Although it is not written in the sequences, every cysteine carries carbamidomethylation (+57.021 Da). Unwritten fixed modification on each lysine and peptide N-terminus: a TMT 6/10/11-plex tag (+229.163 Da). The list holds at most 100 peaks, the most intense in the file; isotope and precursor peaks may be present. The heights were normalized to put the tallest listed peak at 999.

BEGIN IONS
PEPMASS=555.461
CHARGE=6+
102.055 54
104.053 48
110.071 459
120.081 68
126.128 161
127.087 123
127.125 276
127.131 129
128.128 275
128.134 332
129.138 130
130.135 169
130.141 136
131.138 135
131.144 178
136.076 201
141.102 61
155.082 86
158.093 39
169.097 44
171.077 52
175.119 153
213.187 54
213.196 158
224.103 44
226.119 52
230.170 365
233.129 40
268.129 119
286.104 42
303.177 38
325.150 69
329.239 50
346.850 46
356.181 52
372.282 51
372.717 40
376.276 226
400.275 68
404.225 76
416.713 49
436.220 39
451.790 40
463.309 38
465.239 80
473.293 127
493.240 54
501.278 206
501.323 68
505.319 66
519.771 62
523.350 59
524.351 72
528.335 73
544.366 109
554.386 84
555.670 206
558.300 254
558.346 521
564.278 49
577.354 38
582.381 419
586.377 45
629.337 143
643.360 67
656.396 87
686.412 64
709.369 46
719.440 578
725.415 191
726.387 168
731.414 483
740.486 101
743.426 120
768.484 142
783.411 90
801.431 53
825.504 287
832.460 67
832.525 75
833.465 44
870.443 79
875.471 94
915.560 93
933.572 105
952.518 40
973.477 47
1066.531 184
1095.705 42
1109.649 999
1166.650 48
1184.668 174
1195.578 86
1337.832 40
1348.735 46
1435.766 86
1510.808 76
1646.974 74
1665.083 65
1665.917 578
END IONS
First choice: GLTGPIGPP[Oxidation]GPAGAP[Oxidation]GDKGESGPSGPAGPTGAR (0.55)
Measured neutral mass: 3326.722 Da
Explained peaks:
- 175.119: y1
- 303.177: y3
- 404.225: y4
- 501.278: y5
- 558.300: y6
- 629.337: y7
- 726.387: y8
- 783.411: y9
- 870.443: y10
- 400.275: b2
- 501.323: b3
- 558.346: b4
- 768.484: b6
- 825.504: b7
- 158.093: y1-NH3
- 709.369: y8-NH3
- 372.282: a2
- 740.486: a6
- 226.119: int GPA
- 268.129: int GPP[Oxidation]
- 286.104: int P[Oxidation]GD
- 325.150: int GPP[Oxidation]G
- 436.220: int PP[Oxidation]GPA
- 493.240: int PP[Oxidation]GPAG
- 643.360: int P[Oxidation]GDK
- 102.055: imm. E
- 230.170: tag ion
- 126.128: tag reporter
- 127.125: tag reporter
- 127.131: tag reporter
- 128.128: tag reporter
- 128.134: tag reporter
- 129.138: tag reporter
- 130.135: tag reporter
- 130.141: tag reporter
- 131.138: tag reporter
- 131.144: tag reporter

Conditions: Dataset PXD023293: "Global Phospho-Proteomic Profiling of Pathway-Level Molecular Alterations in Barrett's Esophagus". Organism: Homo sapiens. Digestion: trypsin. Instrument of acquisition: Q Exactive HF-X. The software merged each recognised isotope cluster into one peak at charge 1.